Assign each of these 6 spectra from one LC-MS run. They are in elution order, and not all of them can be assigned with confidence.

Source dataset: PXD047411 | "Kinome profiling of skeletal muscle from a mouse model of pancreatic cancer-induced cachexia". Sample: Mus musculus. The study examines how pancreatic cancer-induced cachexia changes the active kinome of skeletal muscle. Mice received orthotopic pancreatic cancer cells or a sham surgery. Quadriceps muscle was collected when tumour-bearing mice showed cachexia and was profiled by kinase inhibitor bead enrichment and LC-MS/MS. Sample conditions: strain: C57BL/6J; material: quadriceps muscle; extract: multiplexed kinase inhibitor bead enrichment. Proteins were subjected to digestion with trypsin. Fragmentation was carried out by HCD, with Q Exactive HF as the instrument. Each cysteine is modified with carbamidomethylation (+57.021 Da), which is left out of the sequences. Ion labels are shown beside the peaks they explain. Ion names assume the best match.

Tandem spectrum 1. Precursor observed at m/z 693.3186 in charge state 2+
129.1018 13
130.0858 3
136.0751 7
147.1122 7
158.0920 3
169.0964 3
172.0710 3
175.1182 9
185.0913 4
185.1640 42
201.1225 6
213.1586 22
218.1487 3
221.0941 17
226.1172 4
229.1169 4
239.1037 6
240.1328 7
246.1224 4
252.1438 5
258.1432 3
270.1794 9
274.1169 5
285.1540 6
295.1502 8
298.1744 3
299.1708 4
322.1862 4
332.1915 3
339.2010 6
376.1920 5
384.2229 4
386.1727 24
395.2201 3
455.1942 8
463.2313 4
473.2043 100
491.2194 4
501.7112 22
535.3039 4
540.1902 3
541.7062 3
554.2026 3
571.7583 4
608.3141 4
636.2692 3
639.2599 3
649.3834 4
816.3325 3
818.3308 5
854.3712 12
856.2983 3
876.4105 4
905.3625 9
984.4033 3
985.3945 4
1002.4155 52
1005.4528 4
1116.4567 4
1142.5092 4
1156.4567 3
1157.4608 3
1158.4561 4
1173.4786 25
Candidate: none found

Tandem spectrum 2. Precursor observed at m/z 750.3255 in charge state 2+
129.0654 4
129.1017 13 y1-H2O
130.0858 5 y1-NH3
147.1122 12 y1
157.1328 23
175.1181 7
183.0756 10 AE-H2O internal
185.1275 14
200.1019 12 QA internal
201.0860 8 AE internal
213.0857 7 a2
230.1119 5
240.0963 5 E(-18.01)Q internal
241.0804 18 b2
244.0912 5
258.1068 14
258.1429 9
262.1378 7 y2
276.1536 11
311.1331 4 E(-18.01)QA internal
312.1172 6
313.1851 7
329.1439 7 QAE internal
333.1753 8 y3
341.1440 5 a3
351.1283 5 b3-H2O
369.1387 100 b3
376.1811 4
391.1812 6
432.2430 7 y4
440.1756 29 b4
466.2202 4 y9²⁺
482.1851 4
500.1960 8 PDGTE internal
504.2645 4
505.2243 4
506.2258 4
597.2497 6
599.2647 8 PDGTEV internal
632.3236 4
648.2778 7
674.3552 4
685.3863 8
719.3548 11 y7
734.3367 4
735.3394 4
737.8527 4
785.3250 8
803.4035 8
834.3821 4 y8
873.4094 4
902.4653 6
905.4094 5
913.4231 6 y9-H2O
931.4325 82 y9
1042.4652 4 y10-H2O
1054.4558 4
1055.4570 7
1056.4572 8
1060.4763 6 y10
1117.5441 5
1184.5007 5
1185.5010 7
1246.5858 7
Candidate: EE(-18.01)QAEPDGTEVADK (about even) / E(-18.01)EQAEPDGTEVADK (about even)
The fragments leave the site open.

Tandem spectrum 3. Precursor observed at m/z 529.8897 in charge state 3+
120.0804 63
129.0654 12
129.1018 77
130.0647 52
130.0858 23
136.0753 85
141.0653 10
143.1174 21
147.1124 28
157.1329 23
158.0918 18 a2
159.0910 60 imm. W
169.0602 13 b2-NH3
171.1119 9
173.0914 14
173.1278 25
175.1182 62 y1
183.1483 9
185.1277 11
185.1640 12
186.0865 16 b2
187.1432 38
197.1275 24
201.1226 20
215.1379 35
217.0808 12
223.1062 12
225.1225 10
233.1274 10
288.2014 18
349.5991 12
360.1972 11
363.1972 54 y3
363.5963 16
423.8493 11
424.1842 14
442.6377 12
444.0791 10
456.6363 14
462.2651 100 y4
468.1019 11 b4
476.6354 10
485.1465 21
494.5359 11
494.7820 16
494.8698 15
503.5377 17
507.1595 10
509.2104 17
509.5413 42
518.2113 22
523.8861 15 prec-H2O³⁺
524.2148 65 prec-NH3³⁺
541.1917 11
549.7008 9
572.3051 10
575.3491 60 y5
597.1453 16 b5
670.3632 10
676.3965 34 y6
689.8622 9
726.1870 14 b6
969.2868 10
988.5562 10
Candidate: QGDEEEWTIVSTR plus a calcium ion in place of two protons (+37.947 Da), site not determined (highly likely)
Protein match: Titin (Ttn, A2ASS6)

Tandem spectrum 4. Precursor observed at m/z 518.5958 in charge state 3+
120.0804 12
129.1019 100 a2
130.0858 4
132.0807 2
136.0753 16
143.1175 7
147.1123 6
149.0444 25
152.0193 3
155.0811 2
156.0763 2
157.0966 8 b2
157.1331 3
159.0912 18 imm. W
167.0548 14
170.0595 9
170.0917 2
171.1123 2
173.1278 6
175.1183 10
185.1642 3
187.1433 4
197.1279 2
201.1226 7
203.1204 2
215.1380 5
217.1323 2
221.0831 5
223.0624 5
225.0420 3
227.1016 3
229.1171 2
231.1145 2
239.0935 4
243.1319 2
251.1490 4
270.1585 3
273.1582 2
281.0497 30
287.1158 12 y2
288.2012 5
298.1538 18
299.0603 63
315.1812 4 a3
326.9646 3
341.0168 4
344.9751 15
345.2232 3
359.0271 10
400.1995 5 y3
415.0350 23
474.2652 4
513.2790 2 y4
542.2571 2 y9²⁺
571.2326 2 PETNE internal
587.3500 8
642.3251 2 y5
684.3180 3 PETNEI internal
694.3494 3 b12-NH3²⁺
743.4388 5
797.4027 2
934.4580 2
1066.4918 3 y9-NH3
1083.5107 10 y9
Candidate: GVWKPETNEILHM (highly likely)
Mods: none | Monoisotopic mass: 1552.7708 Da | Matched intensity: 32% | Bond coverage: 6 of 12 | Protein match: Trimeric intracellular cation channel type A (Tmem38a, Q3TMP8) | Cleavage: one end was not made by the enzyme

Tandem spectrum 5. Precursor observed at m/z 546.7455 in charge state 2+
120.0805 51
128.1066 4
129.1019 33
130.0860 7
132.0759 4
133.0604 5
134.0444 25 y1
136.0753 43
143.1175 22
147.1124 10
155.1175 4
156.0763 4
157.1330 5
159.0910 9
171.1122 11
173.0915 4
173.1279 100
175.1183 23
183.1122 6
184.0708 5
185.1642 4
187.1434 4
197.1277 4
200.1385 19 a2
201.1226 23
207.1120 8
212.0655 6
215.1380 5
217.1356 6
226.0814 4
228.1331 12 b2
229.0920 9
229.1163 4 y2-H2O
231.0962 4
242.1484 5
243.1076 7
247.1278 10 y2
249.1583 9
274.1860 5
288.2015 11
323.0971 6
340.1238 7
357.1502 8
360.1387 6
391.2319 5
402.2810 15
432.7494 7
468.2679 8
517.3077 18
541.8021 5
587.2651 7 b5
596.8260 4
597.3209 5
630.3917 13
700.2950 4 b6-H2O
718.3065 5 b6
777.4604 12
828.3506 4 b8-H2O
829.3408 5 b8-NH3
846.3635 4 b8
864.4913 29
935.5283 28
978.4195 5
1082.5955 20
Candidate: NLTEEMAGLD (more likely than not)

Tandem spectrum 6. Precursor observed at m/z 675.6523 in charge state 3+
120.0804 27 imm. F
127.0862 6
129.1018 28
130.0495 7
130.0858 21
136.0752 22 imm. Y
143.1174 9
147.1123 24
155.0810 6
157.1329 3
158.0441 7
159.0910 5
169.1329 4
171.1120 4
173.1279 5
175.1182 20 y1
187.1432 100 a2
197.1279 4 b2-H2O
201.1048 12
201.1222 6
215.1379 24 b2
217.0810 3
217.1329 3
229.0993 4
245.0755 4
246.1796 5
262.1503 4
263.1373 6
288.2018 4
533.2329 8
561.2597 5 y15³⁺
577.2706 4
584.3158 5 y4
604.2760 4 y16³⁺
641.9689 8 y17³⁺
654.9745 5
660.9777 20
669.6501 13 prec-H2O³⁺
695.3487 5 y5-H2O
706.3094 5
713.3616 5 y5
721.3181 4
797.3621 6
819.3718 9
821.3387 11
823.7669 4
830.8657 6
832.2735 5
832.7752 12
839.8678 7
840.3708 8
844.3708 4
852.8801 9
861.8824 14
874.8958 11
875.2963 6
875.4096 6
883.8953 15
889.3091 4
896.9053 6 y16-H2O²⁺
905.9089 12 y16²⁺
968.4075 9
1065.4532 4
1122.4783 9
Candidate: TLETTISGLTAGEEYVFR with a calcium ion in place of two protons (+37.947 Da) (unlocalised) (about even)